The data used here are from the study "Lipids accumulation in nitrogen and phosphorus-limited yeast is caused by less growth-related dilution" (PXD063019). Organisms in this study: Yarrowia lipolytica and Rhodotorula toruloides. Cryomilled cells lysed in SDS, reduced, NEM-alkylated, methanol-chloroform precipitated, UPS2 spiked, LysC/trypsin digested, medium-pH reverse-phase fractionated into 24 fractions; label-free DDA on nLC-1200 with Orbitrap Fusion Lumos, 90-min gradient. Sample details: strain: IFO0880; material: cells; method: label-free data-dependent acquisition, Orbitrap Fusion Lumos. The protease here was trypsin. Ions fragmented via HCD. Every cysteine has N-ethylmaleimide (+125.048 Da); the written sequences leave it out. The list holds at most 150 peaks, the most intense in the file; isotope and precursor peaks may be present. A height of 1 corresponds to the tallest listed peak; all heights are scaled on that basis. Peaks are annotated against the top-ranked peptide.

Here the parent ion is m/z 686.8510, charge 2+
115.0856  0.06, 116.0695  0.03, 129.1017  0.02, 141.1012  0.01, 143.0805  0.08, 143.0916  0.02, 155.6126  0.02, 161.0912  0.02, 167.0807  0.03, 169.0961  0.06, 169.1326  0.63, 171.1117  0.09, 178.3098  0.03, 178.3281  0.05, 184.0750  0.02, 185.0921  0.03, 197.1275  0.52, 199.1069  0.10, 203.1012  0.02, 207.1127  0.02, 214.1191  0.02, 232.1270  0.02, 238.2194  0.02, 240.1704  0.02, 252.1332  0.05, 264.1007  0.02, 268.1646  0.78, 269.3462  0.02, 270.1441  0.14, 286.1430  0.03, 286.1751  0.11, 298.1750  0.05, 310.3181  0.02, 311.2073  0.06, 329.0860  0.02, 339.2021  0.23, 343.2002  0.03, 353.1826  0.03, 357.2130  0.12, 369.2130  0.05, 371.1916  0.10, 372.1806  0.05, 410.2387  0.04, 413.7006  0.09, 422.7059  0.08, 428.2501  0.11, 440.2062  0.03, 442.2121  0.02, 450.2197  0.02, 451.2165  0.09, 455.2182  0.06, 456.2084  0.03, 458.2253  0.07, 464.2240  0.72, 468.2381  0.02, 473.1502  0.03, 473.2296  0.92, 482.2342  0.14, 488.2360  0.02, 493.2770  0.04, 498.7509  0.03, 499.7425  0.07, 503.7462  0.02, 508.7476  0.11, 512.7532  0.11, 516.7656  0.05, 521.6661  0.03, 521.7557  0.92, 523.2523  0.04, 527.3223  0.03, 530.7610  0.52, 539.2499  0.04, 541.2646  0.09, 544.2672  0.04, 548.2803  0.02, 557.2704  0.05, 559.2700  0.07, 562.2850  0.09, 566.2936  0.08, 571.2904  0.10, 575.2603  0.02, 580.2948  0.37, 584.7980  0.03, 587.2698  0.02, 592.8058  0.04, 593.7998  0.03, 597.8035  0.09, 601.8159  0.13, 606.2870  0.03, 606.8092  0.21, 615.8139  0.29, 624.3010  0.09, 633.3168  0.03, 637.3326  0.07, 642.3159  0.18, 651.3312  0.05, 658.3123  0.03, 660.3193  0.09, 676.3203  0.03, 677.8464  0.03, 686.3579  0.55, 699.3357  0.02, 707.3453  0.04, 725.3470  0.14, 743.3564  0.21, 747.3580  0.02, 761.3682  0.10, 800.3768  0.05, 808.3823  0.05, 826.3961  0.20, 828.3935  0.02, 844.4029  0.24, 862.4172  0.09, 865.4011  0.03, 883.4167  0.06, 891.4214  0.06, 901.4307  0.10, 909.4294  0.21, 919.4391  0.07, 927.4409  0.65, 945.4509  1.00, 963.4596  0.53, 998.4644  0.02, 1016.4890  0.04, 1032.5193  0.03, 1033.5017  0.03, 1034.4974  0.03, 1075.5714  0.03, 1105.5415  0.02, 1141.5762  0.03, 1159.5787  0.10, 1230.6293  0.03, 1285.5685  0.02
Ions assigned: none
Sequences that fit: no confident match
Precursor neutral mass: 1371.687 Da